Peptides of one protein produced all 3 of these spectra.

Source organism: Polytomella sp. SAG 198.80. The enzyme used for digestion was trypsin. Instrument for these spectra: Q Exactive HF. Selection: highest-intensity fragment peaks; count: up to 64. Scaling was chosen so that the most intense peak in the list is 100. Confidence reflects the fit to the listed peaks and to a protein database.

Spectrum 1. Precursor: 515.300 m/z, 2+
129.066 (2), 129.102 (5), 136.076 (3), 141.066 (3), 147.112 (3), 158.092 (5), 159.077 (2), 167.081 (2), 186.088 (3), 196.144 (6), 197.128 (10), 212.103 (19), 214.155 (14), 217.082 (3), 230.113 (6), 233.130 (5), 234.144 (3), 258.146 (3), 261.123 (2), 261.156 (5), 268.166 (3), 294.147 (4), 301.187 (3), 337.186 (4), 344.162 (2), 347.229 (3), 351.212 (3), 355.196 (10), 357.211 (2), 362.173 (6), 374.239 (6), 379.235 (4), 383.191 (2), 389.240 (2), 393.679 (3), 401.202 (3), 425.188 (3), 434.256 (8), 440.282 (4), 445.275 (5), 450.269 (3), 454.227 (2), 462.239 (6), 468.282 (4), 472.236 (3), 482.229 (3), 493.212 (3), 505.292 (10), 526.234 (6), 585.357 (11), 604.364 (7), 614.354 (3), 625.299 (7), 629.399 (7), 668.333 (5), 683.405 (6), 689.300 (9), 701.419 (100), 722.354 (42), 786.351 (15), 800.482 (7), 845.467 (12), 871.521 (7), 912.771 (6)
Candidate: ASAVPVASLSK [very high]
Peaks accounted for: 701.419 is y7 | 212.103 is b3-18 | 355.196 is int. SAVP | 505.292 is y5 | 434.256 is y4 | 871.521 is y9 | 604.364 is y6 | 800.482 is y8 | 230.113 is b3 | 683.405 is y7-18 | 129.102 is y1-18 | 468.282 is int. PVASL | 268.166 is int. AVP | 351.212 is y7^2 | 141.066 is b2-18 | 234.144 is y2 | 147.112 is y1 | 347.229 is y3 | 258.146 is int. SAV | 159.077 is b2

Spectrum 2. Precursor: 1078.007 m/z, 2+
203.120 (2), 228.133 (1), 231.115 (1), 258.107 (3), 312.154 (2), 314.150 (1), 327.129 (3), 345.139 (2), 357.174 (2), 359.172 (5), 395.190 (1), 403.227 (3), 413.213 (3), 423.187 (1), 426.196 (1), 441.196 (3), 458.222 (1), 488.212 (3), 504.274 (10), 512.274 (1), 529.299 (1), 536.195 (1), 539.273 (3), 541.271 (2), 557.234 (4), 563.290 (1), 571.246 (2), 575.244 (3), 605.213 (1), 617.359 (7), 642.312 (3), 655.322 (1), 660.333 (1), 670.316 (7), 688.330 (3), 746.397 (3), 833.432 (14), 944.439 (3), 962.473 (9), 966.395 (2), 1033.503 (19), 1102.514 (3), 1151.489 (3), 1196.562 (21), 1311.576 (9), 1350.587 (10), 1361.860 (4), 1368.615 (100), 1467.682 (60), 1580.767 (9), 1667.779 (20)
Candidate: MVQESLVGDYAESELTNAAK [very high]
Peaks accounted for: 1368.615 is y13 | 1467.682 is y14 | 1196.562 is y11 | 1033.503 is y10 | 833.432 is y8 | 504.274 is y5 | 962.473 is y9 | 1580.767 is y15 | 670.316 is b6-18 | 617.359 is y6 | 359.172 is b3 | 557.234 is b5-18 | 258.107 is int. QE | 575.244 is b5 | 488.212 is b4 | 403.227 is y4 | 746.397 is y7 | 327.129 is int. QES-18 | 688.330 is b6 | 345.139 is int. QES | 357.174 is int. VQE | 203.120 is a2 | 660.333 is a6 | 231.115 is b2 | 458.222 is int. QESL | 228.133 is int. VQ

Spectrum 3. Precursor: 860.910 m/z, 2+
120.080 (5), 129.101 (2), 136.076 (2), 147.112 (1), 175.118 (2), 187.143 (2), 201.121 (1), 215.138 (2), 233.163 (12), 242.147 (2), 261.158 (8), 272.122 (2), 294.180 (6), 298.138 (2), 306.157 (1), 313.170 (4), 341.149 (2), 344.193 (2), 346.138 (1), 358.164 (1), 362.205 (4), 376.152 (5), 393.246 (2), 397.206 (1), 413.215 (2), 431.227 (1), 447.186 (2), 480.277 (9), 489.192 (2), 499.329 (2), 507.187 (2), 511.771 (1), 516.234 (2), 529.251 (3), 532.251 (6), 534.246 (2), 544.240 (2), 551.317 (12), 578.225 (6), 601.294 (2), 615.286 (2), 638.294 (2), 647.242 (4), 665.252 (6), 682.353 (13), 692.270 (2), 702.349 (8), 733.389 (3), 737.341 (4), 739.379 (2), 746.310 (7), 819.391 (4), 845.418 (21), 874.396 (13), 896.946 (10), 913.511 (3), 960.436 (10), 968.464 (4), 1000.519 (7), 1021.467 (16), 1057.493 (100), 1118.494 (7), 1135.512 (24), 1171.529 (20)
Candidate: FLTSTNPDYMASVFK [very high]
Peaks accounted for: 1057.493 is y9 | 845.418 is y7 | 1171.529 is y10 | 1021.467 is b9-18 | 682.353 is y6 | 551.317 is y5 | 233.163 is a2 | 960.436 is y8 | 480.277 is y4 | 261.158 is b2 | 665.252 is int. PDYMAS | 294.180 is y2 | 578.225 is int. PDYMA | 120.080 is imm. F | 362.205 is b3 | 529.251 is y9^2 | 215.138 is int. LT | 129.101 is y1-18 | 344.193 is b3-18 | 393.246 is y3 | 136.076 is imm. Y | 187.143 is int. LT-28 | 507.187 is int. PDYM | 431.227 is b4-18 | 147.112 is y1

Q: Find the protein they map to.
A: Importin N-terminal domain-containing protein (PPAR00522_LOCUS12286, A0A7S0V0E3, Polytomella parva).

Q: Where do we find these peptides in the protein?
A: ASAVPVASLSK (429-439), FLTSTNPDYMASVFK (730-744), MVQESLVGDYAESELTNAAK (745-764).

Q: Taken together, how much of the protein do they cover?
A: covered=46; length=1053 residues; coverage=4%